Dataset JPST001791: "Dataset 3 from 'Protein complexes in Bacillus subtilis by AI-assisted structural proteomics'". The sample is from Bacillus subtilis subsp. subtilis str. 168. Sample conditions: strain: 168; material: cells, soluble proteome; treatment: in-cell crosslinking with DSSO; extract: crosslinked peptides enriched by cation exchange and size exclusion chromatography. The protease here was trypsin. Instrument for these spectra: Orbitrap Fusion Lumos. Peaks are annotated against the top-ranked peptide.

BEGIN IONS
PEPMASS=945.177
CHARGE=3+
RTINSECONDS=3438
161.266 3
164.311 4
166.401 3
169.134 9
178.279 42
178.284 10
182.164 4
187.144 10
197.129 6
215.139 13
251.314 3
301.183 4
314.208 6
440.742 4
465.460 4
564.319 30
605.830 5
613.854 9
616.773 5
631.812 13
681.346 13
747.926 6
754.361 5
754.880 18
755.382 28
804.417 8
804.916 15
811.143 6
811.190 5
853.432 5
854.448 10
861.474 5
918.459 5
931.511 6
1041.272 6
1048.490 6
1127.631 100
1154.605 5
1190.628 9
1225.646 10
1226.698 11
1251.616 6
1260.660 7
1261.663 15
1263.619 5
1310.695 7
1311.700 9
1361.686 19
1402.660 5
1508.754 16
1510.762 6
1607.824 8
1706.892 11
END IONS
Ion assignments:
* 931.51 = y8
* 1127.63 = y10
* 564.32 = y10 2+
* 1226.70 = y11
* 613.85 = y11 2+
* 1260.66 = y23 2+
* 215.14 = b2
* 314.21 = b3
* 631.81 = b12 2+
* 1361.69 = b13
* 681.35 = b13 2+
* 1508.75 = b14
* 754.88 = b14 2+
* 1607.82 = b15
* 804.42 = b15 2+
* 1706.89 = b16
* 197.13 = b2-H2O
* 187.14 = a2
* 755.38 = b14 2+ M+1
Peptide call: TLVAAAGTNHYYVFVVPVAEELDVKK
How sure: 0.90
Not ruled out: -
Formula: C132H205N31O38
Intensity explained: 57%
Taxon: Bacillus subtilis
Measured neutral mass: 2832.509 Da
Stretches of unproven order: T1-L2, A4-Y12, P17-V18, A19-K26